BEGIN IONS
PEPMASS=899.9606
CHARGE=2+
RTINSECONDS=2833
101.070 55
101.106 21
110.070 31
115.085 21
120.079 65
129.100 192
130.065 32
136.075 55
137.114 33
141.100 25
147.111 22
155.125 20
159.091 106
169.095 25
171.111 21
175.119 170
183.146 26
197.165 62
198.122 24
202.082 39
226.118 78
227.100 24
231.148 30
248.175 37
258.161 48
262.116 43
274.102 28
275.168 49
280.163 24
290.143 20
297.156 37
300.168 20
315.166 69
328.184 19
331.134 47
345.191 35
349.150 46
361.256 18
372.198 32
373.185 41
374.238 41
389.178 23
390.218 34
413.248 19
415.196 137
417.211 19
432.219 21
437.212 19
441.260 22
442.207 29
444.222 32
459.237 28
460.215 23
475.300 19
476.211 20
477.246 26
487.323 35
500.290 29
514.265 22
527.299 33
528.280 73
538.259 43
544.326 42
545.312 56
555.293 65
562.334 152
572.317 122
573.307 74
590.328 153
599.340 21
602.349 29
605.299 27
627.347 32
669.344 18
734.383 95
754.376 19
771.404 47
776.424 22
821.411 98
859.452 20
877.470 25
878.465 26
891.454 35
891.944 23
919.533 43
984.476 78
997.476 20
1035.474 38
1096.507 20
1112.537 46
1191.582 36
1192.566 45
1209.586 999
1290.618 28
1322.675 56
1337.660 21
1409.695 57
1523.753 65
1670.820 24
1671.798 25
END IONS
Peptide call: KFNSLPQYSPVTFDR
Estimated probability: 99%
Could also be: none close
Modifications: none
Formula: C83H123N21O24
Matched intensity: 61%
Backbone bonds with an ion: 13 of 14
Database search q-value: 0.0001
From protein: HMG box transcription factor BBX (BBX, Q8WY36)
Location: 696-710
Measured neutral mass: 1797.907 Da
Residues the ladder does not order: P10-V11
What each peak is: 101.070 [immonium Q], 101.106 [a(1)], 120.079 [immonium F], 136.075 [immonium Y], 175.119 [y(1)], 198.122 [internal PQ-CO], 202.082 [internal NS], 226.118 [internal PQ], 248.175 [a(2)], 258.161 [b(2)-H2O], 262.116 [internal FN], 290.143 [y(2)], 297.156 [internal NSL-H2O], 315.166 [internal NSL], 349.150 [internal FNS], 372.198 [b(3)-H2O], 373.185 [b(3)-NH3], 389.178 [internal PQY], 390.218 [b(3)], 437.212 [y(3)], 459.237 [b(4)-H2O], 460.215 [b(4)-NH3], 476.211 [internal PQYS], 477.246 [b(4)], 538.259 [y(4)], 562.334 [a(5)], 572.317 [b(5)-H2O], 573.307 [b(5)-NH3], 590.328 [b(5)], 605.299 [y(10)(2+)], 734.383 [y(6)], 821.411 [y(7)], 891.454 [precursor-NH3(2+)], 984.476 [y(8)], 1112.537 [y(9)], 1191.582 [y(10)-H2O], 1192.566 [y(10)-NH3], 1209.586 [y(10)], 1322.675 [y(11)], 1409.695 [y(12)], 1523.753 [y(13)], 1670.820 [y(14)]

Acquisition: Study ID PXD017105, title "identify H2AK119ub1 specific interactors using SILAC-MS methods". The sample was sourced from Homo sapiens. Protease: trypsin. Acquisition: HCD on Q Exactive.